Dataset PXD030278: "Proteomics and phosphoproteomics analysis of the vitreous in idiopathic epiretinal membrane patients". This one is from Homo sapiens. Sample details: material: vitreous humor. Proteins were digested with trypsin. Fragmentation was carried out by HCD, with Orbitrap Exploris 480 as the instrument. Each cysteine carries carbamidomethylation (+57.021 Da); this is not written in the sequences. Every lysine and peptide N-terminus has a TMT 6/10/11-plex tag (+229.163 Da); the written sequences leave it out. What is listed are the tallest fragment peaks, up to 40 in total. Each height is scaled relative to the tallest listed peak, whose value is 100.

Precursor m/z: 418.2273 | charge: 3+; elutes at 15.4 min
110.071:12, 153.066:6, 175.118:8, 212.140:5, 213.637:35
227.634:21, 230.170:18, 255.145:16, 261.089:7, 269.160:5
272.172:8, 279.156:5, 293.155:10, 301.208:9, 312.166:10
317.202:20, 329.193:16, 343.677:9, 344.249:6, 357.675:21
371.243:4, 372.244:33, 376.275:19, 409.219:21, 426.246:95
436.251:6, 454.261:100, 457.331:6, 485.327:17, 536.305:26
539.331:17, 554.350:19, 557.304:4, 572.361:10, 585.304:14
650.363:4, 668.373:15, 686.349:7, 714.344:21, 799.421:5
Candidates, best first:
1. SHMELPGPR | 0.99
Modifications: only the fixed ones
Explained intensity: 69%
Protein match: Retinol-binding protein 3 (RBP3, P10745)
Location: 522-530
Protein's organism: Homo sapiens
Neutral mass: 1251.660 Da
Stretches of unproven order: none
Fragment annotation:
110.071	Imm-H
175.118	y1
227.634	b2++
230.170	intact tag
255.145	y2-NH3
261.089	internal-ME
272.172	y2
293.155	b3++
312.166	y3-NH3
317.202	b1
329.193	y3
357.675	b4++
409.219	y4-NH3
426.246	y4
436.251	b2-H2O
454.261	b2
539.331	y5
557.304	a3
585.304	b3
650.363	y6-H2O
668.373	y6
686.349	a4
714.344	b4
799.421	y7